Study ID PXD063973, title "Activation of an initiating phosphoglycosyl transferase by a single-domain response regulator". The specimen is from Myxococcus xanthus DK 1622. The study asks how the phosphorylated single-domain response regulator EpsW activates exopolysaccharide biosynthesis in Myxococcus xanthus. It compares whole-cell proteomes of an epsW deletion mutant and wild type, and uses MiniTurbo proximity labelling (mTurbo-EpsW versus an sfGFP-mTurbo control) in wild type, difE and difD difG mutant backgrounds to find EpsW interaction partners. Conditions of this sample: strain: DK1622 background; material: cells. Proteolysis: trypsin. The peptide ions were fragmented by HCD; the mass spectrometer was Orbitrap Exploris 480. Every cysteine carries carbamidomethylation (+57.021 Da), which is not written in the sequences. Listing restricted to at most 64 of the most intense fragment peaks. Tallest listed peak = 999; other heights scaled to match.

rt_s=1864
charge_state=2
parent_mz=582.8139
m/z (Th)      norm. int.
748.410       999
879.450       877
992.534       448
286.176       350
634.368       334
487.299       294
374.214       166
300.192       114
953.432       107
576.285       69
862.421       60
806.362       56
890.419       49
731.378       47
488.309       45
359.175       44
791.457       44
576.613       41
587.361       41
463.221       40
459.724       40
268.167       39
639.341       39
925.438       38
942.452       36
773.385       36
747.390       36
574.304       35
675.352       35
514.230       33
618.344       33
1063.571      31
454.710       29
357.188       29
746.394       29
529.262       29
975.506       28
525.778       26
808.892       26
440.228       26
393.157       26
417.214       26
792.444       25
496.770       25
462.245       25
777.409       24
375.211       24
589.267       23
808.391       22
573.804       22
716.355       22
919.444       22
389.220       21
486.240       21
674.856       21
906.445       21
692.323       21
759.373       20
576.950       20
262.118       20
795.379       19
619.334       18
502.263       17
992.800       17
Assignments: 374.21 y3 +QAR, 487.30 y4 +L, 634.37 y5 +F, 748.41 y6 +N, 879.45 y7 +M, 440.23 y7 2+, 992.53 y8 +L, 496.77 y8 2+, 1063.57 y9 +A, 286.18 b3 +TAL, 417.21 b4 +M, 357.19 y3-NH3, 731.38 y6-NH3, 862.42 y7-NH3, 975.51 y8-NH3, 268.17 b3-H2O, 514.23 b5-NH3, 389.22 a4, 573.80 precursor-H2O 2+, 574.30 precursor-NH3 2+, 262.12 internal-NF, 359.18 internal-LMN, 393.16 internal-MNF
Top candidate: TALMNFLQAR
Estimated probability: 0.99
Molecular formula: C51H85N15O14S
Mass error: +1.0 ppm
Bond coverage: 7 of 9
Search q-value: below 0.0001
Taxon: Myxococcus xanthus
Observed mass: 1163.613 Da
Stretches of unproven order: Q8-R10